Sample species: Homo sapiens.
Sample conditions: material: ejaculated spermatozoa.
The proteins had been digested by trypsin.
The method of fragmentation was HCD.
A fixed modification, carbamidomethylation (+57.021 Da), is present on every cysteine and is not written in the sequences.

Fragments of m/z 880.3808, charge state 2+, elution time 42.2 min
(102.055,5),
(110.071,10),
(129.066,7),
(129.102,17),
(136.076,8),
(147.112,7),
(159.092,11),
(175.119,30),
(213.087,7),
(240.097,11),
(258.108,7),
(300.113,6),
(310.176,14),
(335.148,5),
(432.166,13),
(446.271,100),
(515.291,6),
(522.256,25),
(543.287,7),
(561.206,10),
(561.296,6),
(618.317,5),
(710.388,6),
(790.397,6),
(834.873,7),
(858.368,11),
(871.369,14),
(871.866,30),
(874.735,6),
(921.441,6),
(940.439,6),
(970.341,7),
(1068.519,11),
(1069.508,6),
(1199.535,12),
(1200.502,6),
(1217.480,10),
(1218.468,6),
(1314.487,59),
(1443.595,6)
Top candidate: CRDEMFMTAGN(+0.98)GTIR, near certain, 99%
Modifications: deamidation on N11; Formula: C70H114N22O25S3; Monoisotopic mass: 1758.7488 Da; Matched intensity: 63%; Bond coverage: 9 of 14; From protein: Cilia- and flagella-associated protein 52 (CFAP52, Q8N1V2); Residues: 169-183; Species: Homo sapiens
Peak annotations:
imm. E	102.055
int AG	129.066
y1+	175.119
b2-NH3+	300.113
b3+	432.166
y4+	446.271
y5-H2O+	543.287
b4+	561.206
y5+	561.296
y6+	618.317
y8+	790.397
precursor-H2O++	871.369
precursor-NH3++	871.866
y9+	921.441
b7+	970.341
y10+	1068.519
y11+	1199.535
b11+	1314.487